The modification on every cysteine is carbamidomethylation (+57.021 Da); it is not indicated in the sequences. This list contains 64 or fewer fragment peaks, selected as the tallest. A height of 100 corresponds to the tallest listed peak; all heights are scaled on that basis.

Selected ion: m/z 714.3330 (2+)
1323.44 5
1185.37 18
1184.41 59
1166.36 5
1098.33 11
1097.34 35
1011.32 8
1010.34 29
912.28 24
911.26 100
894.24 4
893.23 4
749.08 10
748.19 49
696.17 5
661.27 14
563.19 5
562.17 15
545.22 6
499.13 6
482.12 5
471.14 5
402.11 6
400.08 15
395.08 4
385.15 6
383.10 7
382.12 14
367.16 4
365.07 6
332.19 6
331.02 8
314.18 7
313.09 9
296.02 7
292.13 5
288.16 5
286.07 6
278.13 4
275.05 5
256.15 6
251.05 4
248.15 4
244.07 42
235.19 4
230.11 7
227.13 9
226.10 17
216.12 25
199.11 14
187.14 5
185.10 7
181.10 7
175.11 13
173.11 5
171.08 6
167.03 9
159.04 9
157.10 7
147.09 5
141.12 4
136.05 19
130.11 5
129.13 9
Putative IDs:
  NESSVYSVCNIR [confident]
Observed mass: 1426.651 Da; Order not shown by the fragments: N1-E2
Peak assignments:
136.05  imm. Y
175.11  y1
244.07  b2
288.16  y2
313.09  b3-H2O
331.02  b3
385.15  y3-NH3
400.08  b4-H2O
402.11  y3
499.13  b5-H2O
562.17  y4
563.19  y4 iso1
661.27  y5
748.19  y6
749.08  y6 iso1
893.23  y7-H2O
911.26  y7
912.28  y7 iso1
1010.34  y8
1011.32  y8 iso1
1097.34  y9
1098.33  y9 iso1
1166.36  y10-H2O
1184.41  y10
1185.37  y10 iso1

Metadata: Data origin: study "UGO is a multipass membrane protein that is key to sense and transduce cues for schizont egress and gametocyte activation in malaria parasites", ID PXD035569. Sample source (organism): Plasmodium berghei anka. Spectra were acquired on Orbitrap Fusion Lumos. Fragment m/z values are accurate only to about 0.5.